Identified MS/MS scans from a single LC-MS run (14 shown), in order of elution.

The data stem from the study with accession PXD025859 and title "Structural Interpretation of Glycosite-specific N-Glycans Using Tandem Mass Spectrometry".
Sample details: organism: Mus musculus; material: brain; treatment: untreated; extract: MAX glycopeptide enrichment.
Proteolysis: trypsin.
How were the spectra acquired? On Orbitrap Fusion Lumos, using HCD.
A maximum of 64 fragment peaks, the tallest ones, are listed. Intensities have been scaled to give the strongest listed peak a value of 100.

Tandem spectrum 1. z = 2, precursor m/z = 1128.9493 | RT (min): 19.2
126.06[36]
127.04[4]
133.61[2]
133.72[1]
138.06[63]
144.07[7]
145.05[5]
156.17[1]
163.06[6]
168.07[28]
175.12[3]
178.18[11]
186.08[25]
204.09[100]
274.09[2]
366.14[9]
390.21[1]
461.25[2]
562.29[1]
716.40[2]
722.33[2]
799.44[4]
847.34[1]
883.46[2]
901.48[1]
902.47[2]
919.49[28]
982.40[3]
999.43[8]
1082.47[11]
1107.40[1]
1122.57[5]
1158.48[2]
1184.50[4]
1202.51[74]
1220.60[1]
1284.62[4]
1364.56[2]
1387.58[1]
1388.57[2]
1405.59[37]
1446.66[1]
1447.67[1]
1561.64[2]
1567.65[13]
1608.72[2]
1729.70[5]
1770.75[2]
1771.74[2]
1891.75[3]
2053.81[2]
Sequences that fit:
* YN(+1257.45)C(+57.02)TATNR - strong
Explained intensity: 71%; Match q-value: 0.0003; Measured neutral mass: 2255.884 Da
Annotation:
  175.12 y1
  390.21 y3
  461.25 y4
  562.29 y5
  722.33 y6
  138.06 ox HexNAc fragment
  144.07 ox HexNAc fragment
  168.07 ox HexNAc-2H2O
  186.08 ox HexNAc-H2O
  204.09 ox HexNAc
  366.14 ox HexHexNAc
  999.43 Y0
  1202.51 Y1
  1405.59 Y2
  1567.65 Y3
  1729.70 Y4
  1891.75 Y5

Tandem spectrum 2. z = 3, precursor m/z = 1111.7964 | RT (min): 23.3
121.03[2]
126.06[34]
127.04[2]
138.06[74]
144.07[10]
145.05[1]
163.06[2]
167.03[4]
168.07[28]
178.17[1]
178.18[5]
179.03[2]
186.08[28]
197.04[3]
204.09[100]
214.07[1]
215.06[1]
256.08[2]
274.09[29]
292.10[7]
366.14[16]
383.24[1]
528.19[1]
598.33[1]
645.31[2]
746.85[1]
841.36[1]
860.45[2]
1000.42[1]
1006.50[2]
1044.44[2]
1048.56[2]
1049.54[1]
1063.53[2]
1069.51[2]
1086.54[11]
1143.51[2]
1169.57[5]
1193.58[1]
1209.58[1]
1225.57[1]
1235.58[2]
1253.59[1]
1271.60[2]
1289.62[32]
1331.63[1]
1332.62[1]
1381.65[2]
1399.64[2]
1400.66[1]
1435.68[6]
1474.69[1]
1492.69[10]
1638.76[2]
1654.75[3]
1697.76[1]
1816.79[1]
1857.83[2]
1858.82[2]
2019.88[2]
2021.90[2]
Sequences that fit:
* TLNC(+57.02)SGAHVK, glycosylated (about 2247 Da of glycan, composition uncertain) - strong
Measured neutral mass: 3332.367 Da
Annotation:
  383.24 y3
  598.33 y6
  841.36 b8
  138.06 ox HexNAc fragment
  144.07 ox HexNAc fragment
  168.07 ox HexNAc-2H2O
  186.08 ox HexNAc-H2O
  204.09 ox HexNAc
  274.09 ox NeuAc-H2O
  292.10 ox NeuAc
  366.14 ox HexHexNAc
  528.19 ox Hex2HexNAc
  645.31 Y1^2
  746.85 Y2^2
  1086.54 Y0
  1289.62 Y1
  1435.68 Y1+Fuc
  1492.69 Y2
  1638.76 Y2+Fuc
  1654.75 Y3
  1816.79 Y4

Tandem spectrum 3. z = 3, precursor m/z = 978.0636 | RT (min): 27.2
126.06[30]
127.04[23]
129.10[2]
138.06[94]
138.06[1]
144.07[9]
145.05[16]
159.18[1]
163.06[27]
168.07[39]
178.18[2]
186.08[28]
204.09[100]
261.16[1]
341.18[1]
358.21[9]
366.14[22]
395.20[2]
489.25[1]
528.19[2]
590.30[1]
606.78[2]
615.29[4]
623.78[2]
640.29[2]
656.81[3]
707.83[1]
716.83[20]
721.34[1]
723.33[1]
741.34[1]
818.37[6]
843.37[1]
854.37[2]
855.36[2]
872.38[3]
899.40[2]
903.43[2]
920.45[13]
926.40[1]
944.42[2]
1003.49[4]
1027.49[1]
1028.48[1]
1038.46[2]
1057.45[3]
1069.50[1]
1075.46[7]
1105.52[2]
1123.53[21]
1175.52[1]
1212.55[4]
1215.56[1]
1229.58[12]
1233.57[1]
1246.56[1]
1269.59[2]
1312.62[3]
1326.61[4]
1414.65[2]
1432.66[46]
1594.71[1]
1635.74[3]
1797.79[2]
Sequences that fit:
* SVAHN(+1702.58)MTMPNK - strong
Explained intensity: 68%; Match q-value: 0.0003; Measured neutral mass: 2931.169 Da
Annotation:
  261.16 y2
  358.21 y3
  489.25 y4
  590.30 y5
  721.34 y6
  395.20 b4
  640.29 b6
  741.34 b7
  872.38 b8
  129.10 y1-18
  341.18 y3-17
  723.33 b7-18
  854.37 b8-18
  855.36 b8-17
  138.06 ox HexNAc fragment
  144.07 ox HexNAc fragment
  168.07 ox HexNAc-2H2O
  186.08 ox HexNAc-H2O
  204.09 ox HexNAc
  366.14 ox HexHexNAc
  528.19 ox Hex2HexNAc
  615.29 Y0^2
  716.83 Y1^2
  818.37 Y2^2
  899.40 Y3^2
  1229.58 Y0
  1432.66 Y1
  1635.74 Y2
  1797.79 Y3

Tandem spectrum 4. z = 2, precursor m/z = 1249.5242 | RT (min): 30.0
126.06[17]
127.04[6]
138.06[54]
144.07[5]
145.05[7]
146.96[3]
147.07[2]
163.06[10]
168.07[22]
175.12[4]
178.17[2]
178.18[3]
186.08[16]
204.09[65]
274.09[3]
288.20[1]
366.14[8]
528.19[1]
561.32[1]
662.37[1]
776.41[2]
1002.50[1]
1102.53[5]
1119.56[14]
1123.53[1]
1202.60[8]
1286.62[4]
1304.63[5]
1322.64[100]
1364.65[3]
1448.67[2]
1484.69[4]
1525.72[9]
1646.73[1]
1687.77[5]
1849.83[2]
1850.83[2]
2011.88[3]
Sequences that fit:
* GATNNTC(+57.02)IIR + an N-glycan of composition HexNAc2Hex6 (+1378.476 Da) (site open) - strong
Measured neutral mass: 2497.034 Da
Annotation:
  175.12 y1
  288.20 y2
  561.32 y4
  662.37 y5
  776.41 y6
  138.06 ox HexNAc fragment
  144.07 ox HexNAc fragment
  168.07 ox HexNAc-2H2O
  186.08 ox HexNAc-H2O
  204.09 ox HexNAc
  366.14 ox HexHexNAc
  528.19 ox Hex2HexNAc
  1119.56 Y0
  1322.64 Y1
  1525.72 Y2
  1687.77 Y3
  1849.83 Y4
  2011.88 Y5
  1850.83 Y4 13C

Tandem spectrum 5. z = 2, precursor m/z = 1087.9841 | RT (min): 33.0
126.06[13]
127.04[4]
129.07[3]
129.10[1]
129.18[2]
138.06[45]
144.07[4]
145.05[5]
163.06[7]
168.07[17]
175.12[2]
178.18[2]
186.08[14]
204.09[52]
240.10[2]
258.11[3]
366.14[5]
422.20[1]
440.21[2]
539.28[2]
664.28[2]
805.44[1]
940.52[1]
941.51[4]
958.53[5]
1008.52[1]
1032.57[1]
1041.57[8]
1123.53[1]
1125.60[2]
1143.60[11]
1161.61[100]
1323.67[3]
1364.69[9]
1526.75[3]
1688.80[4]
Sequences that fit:
* EQVTVIN(+1216.42)R - strong
Explained intensity: 78%; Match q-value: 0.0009; From protein: Interleukin-6 receptor subunit beta (Il6st, Q00560); Measured neutral mass: 2173.954 Da
Annotation:
  175.12 y1
  258.11 b2
  240.10 b2-18
  440.21 b4-18
  539.28 b5-18
  138.06 ox HexNAc fragment
  144.07 ox HexNAc fragment
  168.07 ox HexNAc-2H2O
  186.08 ox HexNAc-H2O
  204.09 ox HexNAc
  366.14 ox HexHexNAc
  958.53 Y0
  1161.61 Y1
  1364.69 Y2
  1526.75 Y3
  1688.80 Y4

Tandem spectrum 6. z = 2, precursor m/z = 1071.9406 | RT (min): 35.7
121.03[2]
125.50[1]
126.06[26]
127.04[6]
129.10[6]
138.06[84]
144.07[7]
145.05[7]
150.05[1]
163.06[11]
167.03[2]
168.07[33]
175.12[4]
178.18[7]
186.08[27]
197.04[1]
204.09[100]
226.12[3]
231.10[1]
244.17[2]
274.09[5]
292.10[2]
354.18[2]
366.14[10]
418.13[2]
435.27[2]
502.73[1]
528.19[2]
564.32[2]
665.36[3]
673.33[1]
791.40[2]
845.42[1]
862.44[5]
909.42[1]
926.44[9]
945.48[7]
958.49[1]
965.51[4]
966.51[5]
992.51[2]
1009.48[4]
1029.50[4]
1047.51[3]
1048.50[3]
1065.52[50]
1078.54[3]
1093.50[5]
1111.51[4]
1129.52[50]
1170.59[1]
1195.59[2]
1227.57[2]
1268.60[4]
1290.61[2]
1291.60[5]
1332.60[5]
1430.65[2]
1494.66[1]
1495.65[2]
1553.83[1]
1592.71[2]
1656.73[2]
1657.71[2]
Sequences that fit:
* NM(+15.99)TEIFR with an N-glycan of about 1216 Da, composition not settled - strong
Measured neutral mass: 2141.867 Da
Annotation:
  175.12 y1
  435.27 y3
  564.32 y4
  665.36 y5
  138.06 ox HexNAc fragment
  144.07 ox HexNAc fragment
  168.07 ox HexNAc-2H2O
  186.08 ox HexNAc-H2O
  204.09 ox HexNAc
  366.14 ox HexHexNAc
  528.19 ox Hex2HexNAc
  926.44 Y0
  1129.52 Y1
  1332.60 Y2
  1494.66 Y3
  1656.73 Y4
  231.10 int(TE)
  1495.65 Y3 13C

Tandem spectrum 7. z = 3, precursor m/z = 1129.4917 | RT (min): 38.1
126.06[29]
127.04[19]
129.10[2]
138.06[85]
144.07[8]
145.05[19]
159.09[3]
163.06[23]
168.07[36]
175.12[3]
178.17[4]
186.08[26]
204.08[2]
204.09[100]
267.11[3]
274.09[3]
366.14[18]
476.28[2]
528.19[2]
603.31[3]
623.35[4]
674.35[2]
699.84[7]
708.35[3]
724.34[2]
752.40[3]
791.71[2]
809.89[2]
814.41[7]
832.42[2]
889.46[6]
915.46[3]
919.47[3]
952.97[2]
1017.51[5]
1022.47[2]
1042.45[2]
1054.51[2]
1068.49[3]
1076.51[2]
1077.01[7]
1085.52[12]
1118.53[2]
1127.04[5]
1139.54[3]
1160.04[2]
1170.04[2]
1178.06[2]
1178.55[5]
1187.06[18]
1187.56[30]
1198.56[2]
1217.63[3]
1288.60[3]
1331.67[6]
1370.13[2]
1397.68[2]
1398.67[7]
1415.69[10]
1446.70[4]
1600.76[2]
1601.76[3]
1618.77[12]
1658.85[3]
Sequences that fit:
* HEN(+1216.42)NTKDNSIQHEFSLTR - strong
Explained intensity: 64%; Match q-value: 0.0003; From protein: Thy-1 membrane glycoprotein (Thy1, P01831); Measured neutral mass: 3385.453 Da
Annotation:
  175.12 y1
  476.28 y4
  623.35 y5
  752.40 y6
  889.46 y7
  1017.51 y8
  1217.63 y10
  1331.67 y11
  1446.70 y12
  267.11 b2
  724.34 b6
  138.06 ox HexNAc fragment
  144.07 ox HexNAc fragment
  168.07 ox HexNAc-2H2O
  186.08 ox HexNAc-H2O
  204.09 ox HexNAc
  366.14 ox HexHexNAc
  528.19 ox Hex2HexNAc
  791.71 Y1^3
  1085.52 Y0^2
  1187.06 Y1^2
  1288.60 Y2^2
  1187.56 Y1^2 13C

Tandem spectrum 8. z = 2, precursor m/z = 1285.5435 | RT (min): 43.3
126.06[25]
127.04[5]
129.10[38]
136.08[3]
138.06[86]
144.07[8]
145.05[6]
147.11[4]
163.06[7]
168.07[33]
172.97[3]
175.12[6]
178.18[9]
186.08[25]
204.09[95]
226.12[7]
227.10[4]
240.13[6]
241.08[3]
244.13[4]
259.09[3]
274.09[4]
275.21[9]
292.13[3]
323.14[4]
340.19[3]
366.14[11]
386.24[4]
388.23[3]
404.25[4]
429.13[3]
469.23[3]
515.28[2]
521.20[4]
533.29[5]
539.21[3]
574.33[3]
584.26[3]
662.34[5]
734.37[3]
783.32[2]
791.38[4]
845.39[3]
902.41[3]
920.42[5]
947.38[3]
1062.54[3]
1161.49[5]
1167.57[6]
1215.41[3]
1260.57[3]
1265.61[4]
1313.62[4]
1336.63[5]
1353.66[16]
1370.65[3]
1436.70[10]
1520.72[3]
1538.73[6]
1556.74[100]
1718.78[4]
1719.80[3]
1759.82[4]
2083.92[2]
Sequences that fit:
* YQTLN(+1216.42)C(+57.02)SVNVR - strong
Explained intensity: 61%; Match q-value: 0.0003; Measured neutral mass: 2569.072 Da
Annotation:
  175.12 y1
  388.23 y3
  574.33 y5
  734.37 y6
  1062.54 y9
  292.13 b2
  138.06 ox HexNAc fragment
  144.07 ox HexNAc fragment
  168.07 ox HexNAc-2H2O
  186.08 ox HexNAc-H2O
  204.09 ox HexNAc
  366.14 ox HexHexNAc
  1353.66 Y0
  1556.74 Y1
  1759.82 Y2
  2083.92 Y4
  136.08 immonium Y

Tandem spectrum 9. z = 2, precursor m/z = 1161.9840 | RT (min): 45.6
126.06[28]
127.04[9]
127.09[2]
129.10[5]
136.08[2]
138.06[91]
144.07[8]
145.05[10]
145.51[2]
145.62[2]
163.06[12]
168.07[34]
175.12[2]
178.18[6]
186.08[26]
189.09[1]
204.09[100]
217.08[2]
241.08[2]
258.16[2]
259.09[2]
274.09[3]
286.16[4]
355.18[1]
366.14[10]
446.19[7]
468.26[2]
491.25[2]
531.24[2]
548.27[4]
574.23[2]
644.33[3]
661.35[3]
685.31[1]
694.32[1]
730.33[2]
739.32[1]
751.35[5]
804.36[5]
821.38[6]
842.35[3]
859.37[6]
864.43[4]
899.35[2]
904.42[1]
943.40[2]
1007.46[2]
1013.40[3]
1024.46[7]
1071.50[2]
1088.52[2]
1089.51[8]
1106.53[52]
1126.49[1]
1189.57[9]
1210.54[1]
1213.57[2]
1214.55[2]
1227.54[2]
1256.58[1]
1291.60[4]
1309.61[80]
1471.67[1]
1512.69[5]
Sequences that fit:
* VWC(+57.02)LGN(+1216.42)ETK - strong
Explained intensity: 76%; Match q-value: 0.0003; From protein: Roundabout homolog 1 (Robo1, O89026); Measured neutral mass: 2321.953 Da
Annotation:
  491.25 y4
  548.27 y5
  661.35 y6
  821.38 y7
  1007.46 y8
  286.16 b2
  446.19 b3
  730.33 b6
  859.37 b7
  129.10 y1-18
  531.24 y5-17
  644.33 y6-17
  804.36 y7-17
  842.35 b7-17
  943.40 b8-17
  258.16 a2
  138.06 ox HexNAc fragment
  144.07 ox HexNAc fragment
  168.07 ox HexNAc-2H2O
  186.08 ox HexNAc-H2O
  204.09 ox HexNAc
  366.14 ox HexHexNAc
  1106.53 Y0
  1309.61 Y1
  1512.69 Y2

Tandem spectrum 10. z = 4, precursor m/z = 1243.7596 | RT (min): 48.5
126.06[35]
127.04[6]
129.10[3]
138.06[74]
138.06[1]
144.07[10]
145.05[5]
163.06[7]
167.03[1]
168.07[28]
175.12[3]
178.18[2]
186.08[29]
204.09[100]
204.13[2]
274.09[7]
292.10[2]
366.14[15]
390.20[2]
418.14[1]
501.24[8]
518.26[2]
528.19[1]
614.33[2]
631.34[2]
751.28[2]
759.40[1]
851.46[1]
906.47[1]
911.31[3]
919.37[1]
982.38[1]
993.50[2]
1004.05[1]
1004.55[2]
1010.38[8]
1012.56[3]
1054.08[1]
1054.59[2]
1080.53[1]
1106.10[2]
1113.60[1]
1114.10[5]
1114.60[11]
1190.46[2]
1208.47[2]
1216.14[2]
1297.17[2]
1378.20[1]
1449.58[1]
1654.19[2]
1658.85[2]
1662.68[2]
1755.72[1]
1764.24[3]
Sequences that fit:
* MGC(+57.02)QHHC(+57.02)VPTPSGPTC(+57.02)YC(+57.02)NSSFQLQADGK with an N-glycan of about 1648 Da, composition not settled - strong
Measured neutral mass: 4971.009 Da
Annotation:
  204.13 y2
  390.20 y4
  518.26 y5
  631.34 y6
  759.40 y7
  906.47 y8
  993.50 y9
  1080.53 y10
  751.28 b6
  911.31 b7
  1010.38 b8
  1208.47 b10
  1449.58 b13
  129.10 y1-18
  1190.46 b10-18
  982.38 a8
  138.06 ox HexNAc fragment
  144.07 ox HexNAc fragment
  168.07 ox HexNAc-2H2O
  186.08 ox HexNAc-H2O
  204.09 ox HexNAc
  366.14 ox HexHexNAc
  528.19 ox Hex2HexNAc
  1662.68 Y0^2
  1764.24 Y1^2

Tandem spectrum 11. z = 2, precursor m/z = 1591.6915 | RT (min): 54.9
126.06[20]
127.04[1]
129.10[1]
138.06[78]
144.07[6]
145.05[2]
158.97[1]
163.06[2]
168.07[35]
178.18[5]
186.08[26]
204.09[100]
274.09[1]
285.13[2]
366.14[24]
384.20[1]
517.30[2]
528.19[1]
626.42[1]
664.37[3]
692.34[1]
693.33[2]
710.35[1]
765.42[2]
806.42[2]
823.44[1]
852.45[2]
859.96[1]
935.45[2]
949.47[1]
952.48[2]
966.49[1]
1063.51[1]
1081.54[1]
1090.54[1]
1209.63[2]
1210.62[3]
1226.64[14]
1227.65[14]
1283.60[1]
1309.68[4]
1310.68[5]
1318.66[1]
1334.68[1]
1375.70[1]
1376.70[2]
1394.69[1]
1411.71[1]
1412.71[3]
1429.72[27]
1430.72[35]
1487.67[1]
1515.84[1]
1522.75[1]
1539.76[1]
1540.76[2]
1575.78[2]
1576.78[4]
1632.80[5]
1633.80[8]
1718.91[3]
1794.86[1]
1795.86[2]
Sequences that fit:
* FINSTFLEQK plus an N-glycan near 1956 Da; its composition is open - strong
Measured neutral mass: 3181.368 Da
Annotation:
  517.30 y4
  664.37 y5
  765.42 y6
  852.45 y7
  966.49 y8
  710.35 b6
  823.44 b7
  952.48 b8
  129.10 y1-18
  949.47 y8-17
  692.34 b6-18
  693.33 b6-17
  806.42 b7-17
  935.45 b8-17
  1063.51 b9-17
  138.06 ox HexNAc fragment
  144.07 ox HexNAc fragment
  168.07 ox HexNAc-2H2O
  186.08 ox HexNAc-H2O
  204.09 ox HexNAc
  366.14 ox HexHexNAc
  528.19 ox Hex2HexNAc
  1226.64 Y0
  1429.72 Y1
  1575.78 Y1+Fuc
  1632.80 Y2
  1794.86 Y3
  1227.65 Y0 13C
  1430.72 Y1 13C
  1576.78 Y1+Fuc 13C
  1633.80 Y2 13C
  1795.86 Y3 13C

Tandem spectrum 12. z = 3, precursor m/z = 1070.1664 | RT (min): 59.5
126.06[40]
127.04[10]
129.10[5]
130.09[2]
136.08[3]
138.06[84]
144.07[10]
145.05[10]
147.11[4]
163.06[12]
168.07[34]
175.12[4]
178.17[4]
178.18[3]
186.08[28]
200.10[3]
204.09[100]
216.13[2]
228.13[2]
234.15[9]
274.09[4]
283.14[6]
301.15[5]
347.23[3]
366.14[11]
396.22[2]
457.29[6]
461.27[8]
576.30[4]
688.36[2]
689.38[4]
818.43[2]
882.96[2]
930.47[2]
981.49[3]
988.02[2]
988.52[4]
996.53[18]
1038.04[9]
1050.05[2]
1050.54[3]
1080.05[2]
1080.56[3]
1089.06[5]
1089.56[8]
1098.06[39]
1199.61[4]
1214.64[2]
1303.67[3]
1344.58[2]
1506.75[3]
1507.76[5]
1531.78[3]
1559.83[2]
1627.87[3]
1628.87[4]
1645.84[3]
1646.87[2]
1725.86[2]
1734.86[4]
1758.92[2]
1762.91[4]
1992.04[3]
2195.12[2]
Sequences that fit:
* NLTRPSLTQYELDNLSK, carrying an N-glycan of composition HexNAc2Hex5 (+1216.423 Da) at an undetermined site - strong
Measured neutral mass: 3207.477 Da
Annotation:
  147.11 y1
  234.15 y2
  347.23 y3
  461.27 y4
  576.30 y5
  689.38 y6
  818.43 y7
  981.49 y8
  1507.76 y13
  882.96 y15^2
  228.13 b2
  1303.67 b11
  1531.78 b13
  1758.92 b15
  129.10 y1-18
  130.09 y1-17
  216.13 y2-18
  138.06 ox HexNAc fragment
  144.07 ox HexNAc fragment
  168.07 ox HexNAc-2H2O
  186.08 ox HexNAc-H2O
  204.09 ox HexNAc
  366.14 ox HexHexNAc
  996.53 Y0^2
  1098.06 Y1^2
  1199.61 Y2^2
  1992.04 Y0
  2195.12 Y1
  136.08 immonium Y

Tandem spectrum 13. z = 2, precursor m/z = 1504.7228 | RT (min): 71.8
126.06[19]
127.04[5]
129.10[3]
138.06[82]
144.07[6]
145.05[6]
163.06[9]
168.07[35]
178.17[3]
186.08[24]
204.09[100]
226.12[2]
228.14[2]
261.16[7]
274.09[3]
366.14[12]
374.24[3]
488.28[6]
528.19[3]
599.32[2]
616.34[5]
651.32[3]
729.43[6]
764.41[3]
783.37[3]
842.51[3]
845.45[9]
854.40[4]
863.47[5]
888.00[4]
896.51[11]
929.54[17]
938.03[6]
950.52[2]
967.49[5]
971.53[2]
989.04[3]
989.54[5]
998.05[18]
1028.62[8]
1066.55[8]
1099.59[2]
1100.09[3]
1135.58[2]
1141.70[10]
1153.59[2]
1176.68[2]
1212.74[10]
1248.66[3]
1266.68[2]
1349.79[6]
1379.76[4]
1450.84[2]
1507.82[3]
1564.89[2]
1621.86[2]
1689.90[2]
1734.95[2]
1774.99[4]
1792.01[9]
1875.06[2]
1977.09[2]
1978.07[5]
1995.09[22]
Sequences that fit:
* IN(+1216.42)NTHALVSLLQNLNK - strong
Explained intensity: 76%; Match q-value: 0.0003; Measured neutral mass: 3007.431 Da
Annotation:
  261.16 y2
  374.24 y3
  488.28 y4
  616.34 y5
  729.43 y6
  842.51 y7
  929.54 y8
  1028.62 y9
  1141.70 y10
  1212.74 y11
  1349.79 y12
  1450.84 y13
  1564.89 y14
  228.14 b2
  651.32 b6
  764.41 b7
  863.47 b8
  1176.68 b11
  129.10 y1-18
  599.32 y5-17
  138.06 ox HexNAc fragment
  144.07 ox HexNAc fragment
  168.07 ox HexNAc-2H2O
  186.08 ox HexNAc-H2O
  204.09 ox HexNAc
  366.14 ox HexHexNAc
  528.19 ox Hex2HexNAc
  896.51 Y0^2
  998.05 Y1^2
  1099.59 Y2^2
  1792.01 Y0
  1995.09 Y1
  1100.09 Y2^2 13C

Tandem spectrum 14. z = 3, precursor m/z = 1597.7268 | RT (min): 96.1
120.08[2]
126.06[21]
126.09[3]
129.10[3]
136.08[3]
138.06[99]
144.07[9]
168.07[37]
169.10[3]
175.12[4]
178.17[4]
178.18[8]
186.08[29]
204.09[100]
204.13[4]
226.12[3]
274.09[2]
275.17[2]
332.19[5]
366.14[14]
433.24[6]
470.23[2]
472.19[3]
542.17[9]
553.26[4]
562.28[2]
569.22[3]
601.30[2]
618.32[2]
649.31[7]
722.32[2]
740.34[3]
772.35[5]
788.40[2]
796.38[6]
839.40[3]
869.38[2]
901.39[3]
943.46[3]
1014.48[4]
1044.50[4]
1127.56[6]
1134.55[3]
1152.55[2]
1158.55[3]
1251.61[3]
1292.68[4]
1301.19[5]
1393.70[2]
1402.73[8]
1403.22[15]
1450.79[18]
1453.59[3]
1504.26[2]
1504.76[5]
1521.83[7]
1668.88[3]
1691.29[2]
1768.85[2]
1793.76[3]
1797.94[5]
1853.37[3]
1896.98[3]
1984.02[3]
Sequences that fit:
* ATAFNLSVEFAPIILLESHC(+57.02)AAAR carrying about 2190 Da of N-glycan of unsettled composition - strong
Measured neutral mass: 4790.159 Da
Annotation:
  175.12 y1
  772.35 y7
  901.39 y8
  1014.48 y9
  1127.56 y10
  1450.79 y13
  1521.83 y14
  1668.88 y15
  1797.94 y16
  1896.98 y17
  1984.02 y18
  618.32 b6
  226.12 b3-18
  601.30 b6-17
  1134.55 b11-17
  138.06 ox HexNAc fragment
  144.07 ox HexNAc fragment
  168.07 ox HexNAc-2H2O
  186.08 ox HexNAc-H2O
  204.09 ox HexNAc
  274.09 ox NeuAc-H2O
  366.14 ox HexHexNAc
  1301.19 Y0^2
  1402.73 Y1^2
  1504.26 Y2^2
  169.10 int(AP)
  120.08 immonium F
  1403.22 Y1^2 13C
  1504.76 Y2^2 13C